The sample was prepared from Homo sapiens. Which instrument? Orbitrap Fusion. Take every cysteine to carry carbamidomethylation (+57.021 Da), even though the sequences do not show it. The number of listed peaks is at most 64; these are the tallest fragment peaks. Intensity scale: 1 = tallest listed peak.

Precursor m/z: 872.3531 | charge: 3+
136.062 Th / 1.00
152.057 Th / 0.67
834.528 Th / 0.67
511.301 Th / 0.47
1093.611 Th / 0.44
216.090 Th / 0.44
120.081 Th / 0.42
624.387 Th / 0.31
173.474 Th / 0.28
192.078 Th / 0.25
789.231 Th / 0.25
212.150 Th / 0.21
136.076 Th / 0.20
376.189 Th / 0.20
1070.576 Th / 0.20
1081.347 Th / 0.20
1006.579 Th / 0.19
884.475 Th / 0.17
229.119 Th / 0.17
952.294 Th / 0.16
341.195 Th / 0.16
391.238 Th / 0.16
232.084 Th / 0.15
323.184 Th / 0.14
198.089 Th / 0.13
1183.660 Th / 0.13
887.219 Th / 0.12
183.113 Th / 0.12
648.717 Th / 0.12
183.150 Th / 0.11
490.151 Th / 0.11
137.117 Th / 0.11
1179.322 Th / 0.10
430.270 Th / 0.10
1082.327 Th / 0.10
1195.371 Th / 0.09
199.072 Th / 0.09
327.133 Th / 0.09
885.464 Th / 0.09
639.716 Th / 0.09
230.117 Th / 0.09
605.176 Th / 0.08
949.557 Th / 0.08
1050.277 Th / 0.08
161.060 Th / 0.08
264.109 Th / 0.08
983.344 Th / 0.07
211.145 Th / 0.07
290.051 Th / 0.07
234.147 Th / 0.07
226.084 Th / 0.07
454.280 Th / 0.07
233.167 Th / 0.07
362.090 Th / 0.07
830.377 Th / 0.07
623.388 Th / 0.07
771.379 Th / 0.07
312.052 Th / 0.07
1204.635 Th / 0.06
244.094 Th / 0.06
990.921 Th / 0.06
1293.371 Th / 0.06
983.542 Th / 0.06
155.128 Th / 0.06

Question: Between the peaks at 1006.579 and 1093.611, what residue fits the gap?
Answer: The separation is 87.032, consistent with serine (S) at residue mass 87.032.

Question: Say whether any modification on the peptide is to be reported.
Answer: Yes, record phosphorylation on S3, phosphorylation on S7 and a heavy SILAC label on K24.

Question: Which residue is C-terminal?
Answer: Lysine (K).

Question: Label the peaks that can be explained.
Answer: 155.128 y1 +K(+8) | 212.150 y2 +G | 341.195 y3 +E | 454.280 y4 +L | 511.301 y5 +G | 624.387 y6 +L | 834.528 y8 +PL | 949.557 y9 +D | 1006.579 y10 +G | 1093.611 y11 +S | 362.090 b3 +HGS(ph) | 490.151 b5 +GA | 605.176 b6 +D | 887.219 b8 +S(ph)D | 1050.277 b9 +Y | 1179.322 b10 +E | 1293.371 b11 +N | 137.117 y1-H2O | 323.184 y3-H2O | 1204.635 y12-NH3 | 264.109 b3-H3PO4 | 789.231 b8-H3PO4 | 952.294 b9-H3PO4 | 1081.347 b10-H3PO4 | 1195.371 b11-H3PO4 | 648.717 b12-H3PO4++ | 183.150 int. PL-CO | 211.145 int. PL | 226.084 int. EN-H2O | 230.117 int. TQ | 244.094 int. EN | 623.388 int. PLLGLE | 136.076 immonium Y

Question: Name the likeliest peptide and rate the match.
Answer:
- HGS(ph)GADS(ph)DYENTQSGDPLLGLEGK(+8) (confidence 99%)

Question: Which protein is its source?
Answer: ARF GTPase-activating protein GIT1 (GIT1, Q9Y2X7), residues 590 to 613.

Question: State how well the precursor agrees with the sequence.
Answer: From the calculated m/z, 872.3524, an error of +0.8 ppm follows.

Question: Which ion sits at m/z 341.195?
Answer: Peak at m/z 341.195, assigned y3: the last 3 residues (EGK), charge 1+.